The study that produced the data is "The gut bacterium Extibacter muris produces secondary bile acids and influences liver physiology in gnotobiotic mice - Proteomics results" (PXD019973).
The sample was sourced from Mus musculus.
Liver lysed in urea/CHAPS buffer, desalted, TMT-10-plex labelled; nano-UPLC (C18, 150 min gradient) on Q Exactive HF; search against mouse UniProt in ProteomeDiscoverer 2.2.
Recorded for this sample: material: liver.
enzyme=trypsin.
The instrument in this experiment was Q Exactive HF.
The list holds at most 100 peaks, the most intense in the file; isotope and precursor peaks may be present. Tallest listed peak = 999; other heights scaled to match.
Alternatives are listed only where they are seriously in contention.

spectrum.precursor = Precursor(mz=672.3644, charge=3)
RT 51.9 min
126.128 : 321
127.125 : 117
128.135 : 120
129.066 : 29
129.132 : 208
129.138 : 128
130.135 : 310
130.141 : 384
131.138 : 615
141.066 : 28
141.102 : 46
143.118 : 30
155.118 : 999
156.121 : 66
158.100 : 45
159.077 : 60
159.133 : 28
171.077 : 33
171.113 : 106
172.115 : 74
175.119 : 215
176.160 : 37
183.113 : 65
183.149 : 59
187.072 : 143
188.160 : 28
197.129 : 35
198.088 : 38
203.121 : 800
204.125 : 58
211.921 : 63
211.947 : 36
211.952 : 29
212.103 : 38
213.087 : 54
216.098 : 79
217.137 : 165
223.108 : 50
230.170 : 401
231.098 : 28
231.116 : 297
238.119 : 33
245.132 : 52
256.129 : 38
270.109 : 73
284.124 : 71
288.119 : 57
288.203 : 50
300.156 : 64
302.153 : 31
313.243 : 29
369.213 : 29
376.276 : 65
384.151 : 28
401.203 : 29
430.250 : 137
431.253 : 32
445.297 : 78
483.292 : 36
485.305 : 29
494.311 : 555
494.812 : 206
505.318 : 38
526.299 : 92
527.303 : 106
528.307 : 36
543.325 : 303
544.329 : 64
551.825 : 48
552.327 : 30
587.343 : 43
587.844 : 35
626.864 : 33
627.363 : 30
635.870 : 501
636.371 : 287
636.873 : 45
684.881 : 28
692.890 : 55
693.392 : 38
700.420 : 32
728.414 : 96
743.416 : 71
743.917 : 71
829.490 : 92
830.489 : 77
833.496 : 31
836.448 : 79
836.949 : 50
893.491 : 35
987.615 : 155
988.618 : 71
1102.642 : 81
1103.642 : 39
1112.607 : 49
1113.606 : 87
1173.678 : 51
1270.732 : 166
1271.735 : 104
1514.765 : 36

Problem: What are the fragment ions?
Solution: 175.119 [y1]; 288.203 [y2]; 543.325 [y5]; 987.615 [y7]; 494.311 [y7(2+)]; 1102.642 [y8]; 551.825 [y8(2+)]; 1173.678 [y9]; 587.343 [y9(2+)]; 1270.732 [y10]; 635.870 [y10(2+)]; 692.890 [y11(2+)]; 743.416 [y12(2+)]; 836.448 [y14(2+)]; 231.116 [b2]; 526.299 [y5-NH3]; 485.305 [y7-H2O(2+)]; 626.864 [y10-H2O(2+)]; 203.121 [a2]; 141.066 [int GT-H2O]; 143.118 [int LG-CO]; 159.077 [int GT]; 171.113 [int LG]; 187.072 [int GE]; 198.088 [int TN-H2O]; 212.103 [int NP]; 213.087 [int ET-H2O]; 216.098 [int TN]; 217.137 [int ML-CO]; 231.098 [int ET]; 238.119 [int PGT-H2O]; 245.132 [int ML]; 256.129 [int PGT]; 270.109 [int GET-H2O]; 284.124 [int PAD]; 288.119 [int GET]; 300.156 [int LGE]; 302.153 [int MLG]; 369.213 [int PGTI]; 401.203 [int LGET]; 445.297 [int SK[TMT6plex]]; 728.414 [int PADSK[TMT6plex]]; 230.170 [cleaved tag]; 126.128 [tag reporter]; 127.125 [tag reporter]; 128.135 [tag reporter]; 129.132 [tag reporter]; 129.138 [tag reporter]; 130.135 [tag reporter]; 130.141 [tag reporter]; 131.138 [tag reporter]; 204.125 [a2 isotope]; 494.812 [y7(2+) isotope]; 544.329 [y5 isotope]; 552.327 [y8(2+) isotope]; 587.844 [y9(2+) isotope]; 627.363 [y10-H2O(2+) isotope]; 636.371 [y10(2+) isotope]; 636.873 [y10(2+) 2nd isotope]; 693.392 [y11(2+) isotope]; 743.917 [y12(2+) isotope]; 836.949 [y14(2+) isotope]; 988.618 [y7 isotope]; 1103.642 [y8 isotope]; 1271.735 [y10 isotope]

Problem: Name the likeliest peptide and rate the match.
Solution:
1. VMLGETNPADSK[TMT6plex]PGTIR (very strong)

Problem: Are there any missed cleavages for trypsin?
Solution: Count: 0.

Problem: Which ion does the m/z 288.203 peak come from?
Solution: The ion observed at m/z 288.203 is y2. It represents the last 2 residues (IR), charge 1+.

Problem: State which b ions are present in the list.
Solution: b2.

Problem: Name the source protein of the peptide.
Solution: Nucleoside diphosphate kinase A (Nme1, P15532), residues 89 to 105; it is shared, with other genes numbering 3.